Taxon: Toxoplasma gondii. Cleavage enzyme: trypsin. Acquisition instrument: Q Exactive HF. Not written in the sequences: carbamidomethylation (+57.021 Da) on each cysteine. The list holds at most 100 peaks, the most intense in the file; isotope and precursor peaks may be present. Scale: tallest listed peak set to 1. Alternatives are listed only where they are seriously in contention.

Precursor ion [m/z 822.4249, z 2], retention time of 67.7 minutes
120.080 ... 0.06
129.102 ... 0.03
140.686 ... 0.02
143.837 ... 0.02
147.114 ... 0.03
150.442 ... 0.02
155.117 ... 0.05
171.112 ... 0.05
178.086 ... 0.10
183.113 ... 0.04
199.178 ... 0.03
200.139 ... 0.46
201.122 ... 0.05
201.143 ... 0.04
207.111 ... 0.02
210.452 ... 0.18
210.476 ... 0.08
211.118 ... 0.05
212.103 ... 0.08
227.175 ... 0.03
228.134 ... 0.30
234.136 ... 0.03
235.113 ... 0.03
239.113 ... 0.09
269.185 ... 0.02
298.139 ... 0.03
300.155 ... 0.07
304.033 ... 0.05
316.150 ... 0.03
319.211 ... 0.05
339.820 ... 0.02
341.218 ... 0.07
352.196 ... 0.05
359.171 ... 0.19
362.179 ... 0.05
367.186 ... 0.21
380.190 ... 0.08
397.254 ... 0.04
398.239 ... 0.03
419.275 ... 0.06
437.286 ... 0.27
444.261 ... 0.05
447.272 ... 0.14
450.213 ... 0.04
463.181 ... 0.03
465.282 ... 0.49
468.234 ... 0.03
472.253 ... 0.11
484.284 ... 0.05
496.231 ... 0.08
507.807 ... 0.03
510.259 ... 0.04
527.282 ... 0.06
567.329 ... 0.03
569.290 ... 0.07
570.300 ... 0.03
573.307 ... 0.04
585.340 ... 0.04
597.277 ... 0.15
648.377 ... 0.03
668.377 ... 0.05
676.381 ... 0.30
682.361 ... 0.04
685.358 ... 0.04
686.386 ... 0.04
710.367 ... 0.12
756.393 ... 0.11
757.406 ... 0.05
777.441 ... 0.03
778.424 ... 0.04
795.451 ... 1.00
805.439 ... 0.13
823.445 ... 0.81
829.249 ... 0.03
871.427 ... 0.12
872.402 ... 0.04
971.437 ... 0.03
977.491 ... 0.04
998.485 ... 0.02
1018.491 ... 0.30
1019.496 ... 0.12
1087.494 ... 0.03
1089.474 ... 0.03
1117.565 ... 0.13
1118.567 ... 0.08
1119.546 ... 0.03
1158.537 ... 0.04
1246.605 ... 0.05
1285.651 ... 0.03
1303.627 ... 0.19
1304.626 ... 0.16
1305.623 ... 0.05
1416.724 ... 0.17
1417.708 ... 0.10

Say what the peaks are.
147.114 [y1 +K], 397.254 [y3 +HL], 484.284 [y4 +S], 685.358 [y6 +SN], 756.393 [y7 +A], 871.427 [y8 +D], 1018.491 [y9 +F], 1117.565 [y10 +V], 1246.605 [y11 +E], 1303.627 [y12 +G], 1416.724 [y13 +L], 228.134 [b2 +NI], 341.218 [b3 +L], 398.239 [b4 +G], 527.282 [b5 +E], 129.102 [y1-18], 510.259 [b5-17], 200.139 [a2], 300.155 [int. LGE], 120.080 [imm F], 201.143 [a2+i], 1019.496 [y9+i], 1118.567 [y10+i], 1304.626 [y12+i], 1305.623 [y12+2i]

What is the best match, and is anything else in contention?
NILGEVFDASNSHLK - firm, 99%

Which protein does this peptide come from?
DnaK family protein (TGME49_219310, A0A125YW69), residues 69 to 83.